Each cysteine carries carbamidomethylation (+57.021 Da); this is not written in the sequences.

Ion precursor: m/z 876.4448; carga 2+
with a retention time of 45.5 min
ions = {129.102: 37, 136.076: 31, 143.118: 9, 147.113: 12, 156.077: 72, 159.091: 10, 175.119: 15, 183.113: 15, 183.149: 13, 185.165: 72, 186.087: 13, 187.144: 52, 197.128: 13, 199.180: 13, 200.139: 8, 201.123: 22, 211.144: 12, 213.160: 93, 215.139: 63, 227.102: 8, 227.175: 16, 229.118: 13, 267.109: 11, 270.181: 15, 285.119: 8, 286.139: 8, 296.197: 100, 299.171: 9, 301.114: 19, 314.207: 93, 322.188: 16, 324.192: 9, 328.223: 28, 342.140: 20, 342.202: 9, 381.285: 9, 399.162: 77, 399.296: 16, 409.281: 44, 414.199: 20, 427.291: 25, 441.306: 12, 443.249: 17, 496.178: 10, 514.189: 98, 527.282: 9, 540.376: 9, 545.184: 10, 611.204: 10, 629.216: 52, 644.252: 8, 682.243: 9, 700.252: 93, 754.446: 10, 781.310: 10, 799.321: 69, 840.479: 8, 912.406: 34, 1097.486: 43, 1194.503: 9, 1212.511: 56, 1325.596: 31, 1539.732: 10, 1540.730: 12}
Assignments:
| m/z | ion |
|---|---|
| 156.077 | y_1 |
| 183.113 | int VT-18 |
| 185.165 | a_2 |
| 186.087 | int GQ |
| 187.144 | int TL-28 |
| 197.128 | int TL-18 |
| 199.180 | int LL-28 |
| 201.123 | int VT |
| 213.160 | b_2 |
| 215.139 | int TL |
| 227.175 | int LL |
| 229.118 | int LD |
| 267.109 | y_2-18 |
| 285.119 | y_2 |
| 286.139 | int LDG |
| 296.197 | b_3-18 |
| 299.171 | int GQI |
| 301.114 | int DGQ |
| 314.207 | b_3 |
| 328.223 | int TLL |
| 342.140 | y_3 |
| 342.202 | int LLD |
| 399.162 | y_4 |
| 399.296 | a_4 |
| 409.281 | b_4-18 |
| 414.199 | int LDGQ |
| 427.291 | b_4 |
| 443.249 | int TLLD |
| 496.178 | y_5-18 |
| 514.189 | y_5 |
| 540.376 | b_5 |
| 611.204 | y_6-18 |
| 629.216 | y_6 |
| 682.243 | y_7-18 |
| 700.252 | y_7 |
| 781.310 | y_8-18 |
| 799.321 | y_8 |
| 840.479 | b_8 |
| 912.406 | y_9 |
| 1097.486 | y_11 |
| 1194.503 | y_12-18 |
| 1212.511 | y_12 |
| 1325.596 | y_13 |
| 1539.732 | y_15 |
| 1540.730 | y_15 M+1 |
Best hit: IVTLLDGQIVADN(deam)GGEH
Confidence in the match: 99%
Modifications: deamidation on N13
Chemical formula: C75H122N20O28
Monoisotopic mass: 1750.8737 Da
Bonds covered: 14 of 16
Measured neutral mass: 1750.875 Da
Order taken from the database: I1-V2, G7-Q8

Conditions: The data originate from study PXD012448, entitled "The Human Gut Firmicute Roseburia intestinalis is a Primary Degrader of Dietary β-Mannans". Sample from Roseburia intestinalis L1-82. Sample details: strain: L1-82; genome: PRJNA30005; medium: YCFA with 0.5% acetylated galactoglucomannan; time: mid-exponential phase. Peptides were produced with trypsin as the protease. Which instrument and fragmentation? Q Exactive and HCD.